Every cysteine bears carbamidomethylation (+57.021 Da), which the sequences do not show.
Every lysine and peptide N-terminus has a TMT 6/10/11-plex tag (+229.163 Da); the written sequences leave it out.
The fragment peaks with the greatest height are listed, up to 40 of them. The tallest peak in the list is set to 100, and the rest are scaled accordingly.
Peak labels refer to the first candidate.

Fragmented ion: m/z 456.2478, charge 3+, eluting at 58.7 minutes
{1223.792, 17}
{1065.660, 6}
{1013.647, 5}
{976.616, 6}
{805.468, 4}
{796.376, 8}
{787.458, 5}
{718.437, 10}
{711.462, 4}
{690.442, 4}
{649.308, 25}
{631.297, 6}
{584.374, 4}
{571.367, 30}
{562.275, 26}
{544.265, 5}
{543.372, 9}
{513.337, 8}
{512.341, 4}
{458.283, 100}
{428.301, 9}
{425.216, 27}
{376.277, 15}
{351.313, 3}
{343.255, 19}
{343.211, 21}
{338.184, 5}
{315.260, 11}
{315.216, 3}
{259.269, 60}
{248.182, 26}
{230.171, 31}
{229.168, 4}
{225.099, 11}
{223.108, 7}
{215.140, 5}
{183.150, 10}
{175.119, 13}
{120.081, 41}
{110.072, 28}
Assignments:
| m/z | ion |
|---|---|
| 110.07 | imm. H |
| 120.08 | imm. F |
| 175.12 | y1 |
| 225.10 | SH internal |
| 230.17 | whole tag |
| 315.26 | a1 |
| 338.18 | y2 |
| 343.26 | b1 |
| 425.22 | y3 |
| 458.28 | b2 |
| 543.37 | a3 |
| 544.27 | y4-H2O |
| 562.28 | y4 |
| 571.37 | b3 |
| 631.30 | y5-H2O |
| 649.31 | y5 |
| 690.44 | a4 |
| 718.44 | b4 |
| 787.46 | b5-H2O |
| 796.38 | y6 |
| 805.47 | b5 |
Peptide call: IDIFSHSYR, probability 0.99
PTMs: only the fixed ones | Chemical formula: C60[13C]4H96N15[15N]O17 | Share of listed intensity explained: 66% | Bonds covered: 8 of 8 | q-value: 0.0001 | Neutral mass: 1365.722 Da | Residues whose order the peaks leave open: none

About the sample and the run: The sample originates from Bacillus subtilis PY79. Recorded for this sample: strain: PY79; material: mature spores; extract: high pH reversed-phase peptide fraction; fraction: 6. The sample was digested using trypsin. What were the spectra measured on? Orbitrap Fusion.